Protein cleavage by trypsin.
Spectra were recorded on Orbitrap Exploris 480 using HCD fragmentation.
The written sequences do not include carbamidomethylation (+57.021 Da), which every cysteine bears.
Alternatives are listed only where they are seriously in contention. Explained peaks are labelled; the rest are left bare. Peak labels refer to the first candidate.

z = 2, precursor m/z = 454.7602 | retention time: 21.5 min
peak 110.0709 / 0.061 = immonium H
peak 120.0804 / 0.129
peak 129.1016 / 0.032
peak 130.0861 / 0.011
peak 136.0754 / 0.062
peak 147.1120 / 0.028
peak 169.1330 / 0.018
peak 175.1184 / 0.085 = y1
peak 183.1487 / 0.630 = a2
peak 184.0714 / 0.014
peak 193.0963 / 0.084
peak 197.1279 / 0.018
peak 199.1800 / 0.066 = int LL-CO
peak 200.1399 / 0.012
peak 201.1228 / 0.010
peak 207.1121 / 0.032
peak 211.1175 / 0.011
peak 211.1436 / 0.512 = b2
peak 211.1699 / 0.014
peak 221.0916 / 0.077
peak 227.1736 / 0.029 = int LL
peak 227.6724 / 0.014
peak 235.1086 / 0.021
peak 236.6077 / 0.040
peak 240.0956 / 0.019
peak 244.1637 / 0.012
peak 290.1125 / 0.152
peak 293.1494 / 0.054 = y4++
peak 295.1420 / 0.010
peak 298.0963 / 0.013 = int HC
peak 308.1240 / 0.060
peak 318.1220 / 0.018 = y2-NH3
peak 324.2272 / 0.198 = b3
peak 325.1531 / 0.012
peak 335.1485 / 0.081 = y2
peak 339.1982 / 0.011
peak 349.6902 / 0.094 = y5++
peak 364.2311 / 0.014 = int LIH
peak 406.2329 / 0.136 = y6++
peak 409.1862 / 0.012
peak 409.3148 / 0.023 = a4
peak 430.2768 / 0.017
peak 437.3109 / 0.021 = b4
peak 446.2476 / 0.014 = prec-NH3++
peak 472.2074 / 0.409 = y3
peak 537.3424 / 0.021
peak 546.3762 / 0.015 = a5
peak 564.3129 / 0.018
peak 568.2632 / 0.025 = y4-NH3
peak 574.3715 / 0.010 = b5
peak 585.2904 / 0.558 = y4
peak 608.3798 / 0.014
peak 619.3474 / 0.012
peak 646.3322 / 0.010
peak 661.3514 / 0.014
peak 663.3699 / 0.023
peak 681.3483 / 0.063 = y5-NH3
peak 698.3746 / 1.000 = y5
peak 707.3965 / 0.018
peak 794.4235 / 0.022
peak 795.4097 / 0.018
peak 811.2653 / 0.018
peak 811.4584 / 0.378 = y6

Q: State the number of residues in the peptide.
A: A total of 7 residues.

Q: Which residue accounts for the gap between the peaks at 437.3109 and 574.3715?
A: The residue matching the gap of 137.0606 is histidine (H), residue mass 137.0589.

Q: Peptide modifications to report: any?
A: No, none.

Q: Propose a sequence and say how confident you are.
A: PLLIHCR
Conf.: 99%

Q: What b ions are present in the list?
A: b2, b3, b4 and b5.